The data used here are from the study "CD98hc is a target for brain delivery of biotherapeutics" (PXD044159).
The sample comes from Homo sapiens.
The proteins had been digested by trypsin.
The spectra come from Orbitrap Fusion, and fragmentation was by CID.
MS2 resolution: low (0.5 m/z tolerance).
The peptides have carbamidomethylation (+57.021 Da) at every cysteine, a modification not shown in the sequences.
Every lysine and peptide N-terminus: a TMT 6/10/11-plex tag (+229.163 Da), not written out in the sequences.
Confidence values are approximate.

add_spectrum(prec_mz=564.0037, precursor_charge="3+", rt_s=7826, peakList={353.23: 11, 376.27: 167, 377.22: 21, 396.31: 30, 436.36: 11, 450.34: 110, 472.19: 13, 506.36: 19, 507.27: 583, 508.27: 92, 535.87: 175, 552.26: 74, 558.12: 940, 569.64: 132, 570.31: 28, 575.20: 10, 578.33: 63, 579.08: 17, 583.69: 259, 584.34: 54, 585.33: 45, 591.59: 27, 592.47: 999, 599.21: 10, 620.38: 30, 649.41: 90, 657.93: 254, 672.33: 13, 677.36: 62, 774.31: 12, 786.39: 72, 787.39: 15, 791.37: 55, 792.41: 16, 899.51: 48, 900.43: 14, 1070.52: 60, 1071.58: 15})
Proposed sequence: EILSNINGIMK (near certain)
Modified residues: only the fixed ones; Chemical formula: C69[13C]8H134N16[15N]2O21S; Calculated mass: 1688.9901 Da; Mass error: -0.5 ppm; Bonds covered: 7 of 10; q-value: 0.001; Protein: Broad substrate specificity ATP-binding cassette transporter ABCG2 (ABCG2, Q9UNQ0); Organism: Homo sapiens; Precursor neutral mass: 1688.989 Da; Order not fixed by the main ion series: E1-S4
Annotation: [(376.27, "y1"), (377.22, "y1 M+1"), (396.31, "y5++"), (450.34, "b6++"), (507.27, "y2"), (508.27, "y2 M+1"), (535.87, "b8++"), (558.12, "parent-H2O+++"), (583.69, "b9-H2O++ or b9-NH3++"), (592.47, "b9++"), (620.38, "y3"), (657.93, "b10++"), (672.33, "b4"), (677.36, "y4"), (786.39, "b5"), (787.39, "b5 M+1"), (791.37, "y5"), (792.41, "y5 M+1"), (899.51, "b6"), (900.43, "b6 M+1"), (1070.52, "b8"), (1071.58, "b8 M+1")]